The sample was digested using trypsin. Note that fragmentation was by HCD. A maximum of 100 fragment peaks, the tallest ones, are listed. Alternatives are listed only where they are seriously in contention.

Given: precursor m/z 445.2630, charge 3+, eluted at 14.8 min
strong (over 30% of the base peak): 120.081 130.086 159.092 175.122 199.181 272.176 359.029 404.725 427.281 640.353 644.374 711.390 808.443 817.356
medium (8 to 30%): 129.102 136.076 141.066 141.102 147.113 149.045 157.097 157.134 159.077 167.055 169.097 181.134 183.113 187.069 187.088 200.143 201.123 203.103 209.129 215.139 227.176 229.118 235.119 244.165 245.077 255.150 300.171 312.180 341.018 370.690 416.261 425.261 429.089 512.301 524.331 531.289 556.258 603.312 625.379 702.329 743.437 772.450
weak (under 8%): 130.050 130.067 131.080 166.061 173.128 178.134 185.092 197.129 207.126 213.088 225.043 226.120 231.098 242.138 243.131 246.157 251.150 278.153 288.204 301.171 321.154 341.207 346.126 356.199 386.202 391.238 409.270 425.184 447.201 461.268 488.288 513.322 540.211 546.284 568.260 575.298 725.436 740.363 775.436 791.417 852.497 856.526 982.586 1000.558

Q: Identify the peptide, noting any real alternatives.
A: {"ILWIPAGASHLR": "99%"}

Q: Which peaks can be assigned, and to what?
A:
808.443  y8
404.725  y8^2
199.181  a2
640.353  y6
711.390  y7
159.092  imm W
175.122  y1
425.261  y3
227.176  b2
512.301  y4
356.199  y7^2
461.268  y9^2
288.204  y2
791.417  y8-17
226.120  internal-PAG

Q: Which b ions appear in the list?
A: b2.

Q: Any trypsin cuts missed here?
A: No missed cleavages.